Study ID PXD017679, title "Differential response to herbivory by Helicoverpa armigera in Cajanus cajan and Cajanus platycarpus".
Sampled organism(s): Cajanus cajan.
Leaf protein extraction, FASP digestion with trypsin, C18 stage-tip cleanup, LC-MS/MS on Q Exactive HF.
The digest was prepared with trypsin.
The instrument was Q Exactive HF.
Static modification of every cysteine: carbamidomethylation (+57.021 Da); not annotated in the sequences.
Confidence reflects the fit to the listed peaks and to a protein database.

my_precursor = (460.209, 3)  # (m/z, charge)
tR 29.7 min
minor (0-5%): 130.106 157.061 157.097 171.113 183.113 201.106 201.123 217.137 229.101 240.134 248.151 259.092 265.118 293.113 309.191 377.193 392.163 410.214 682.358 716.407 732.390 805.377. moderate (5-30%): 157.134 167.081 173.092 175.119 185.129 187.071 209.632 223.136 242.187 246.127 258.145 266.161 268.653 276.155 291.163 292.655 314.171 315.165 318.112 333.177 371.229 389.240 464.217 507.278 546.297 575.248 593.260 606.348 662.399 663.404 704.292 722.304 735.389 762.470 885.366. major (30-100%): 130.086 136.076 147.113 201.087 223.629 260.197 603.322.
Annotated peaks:
ion	m/z
y1+ +K	147.113
y2+ +E	276.155
y3+ +G	333.177
y4+ +M	464.217
y5+ +E	593.260
y6+ +E	722.304
y7+ +Y	885.366
b2+ +HK	266.161
y1-NH3+	130.086
y2-H2O+	258.145
y3-H2O+	315.165
y5-H2O+	575.248
y6-H2O+	704.292
b2-H2O+	248.151
int(EMG)	318.112
int(PMY)	392.163
imm(Y)	136.076
What it could be:
#1 HKPMYEEMGEK [high, 99%]
PTMs: none; Chemical formula: C59H91N15O19S2; Share of listed intensity explained: 35%; From protein: Adenosine kinase (KK1_010124, A0A151TV12); Position in protein: 43-53; Taxon: Cajanus cajan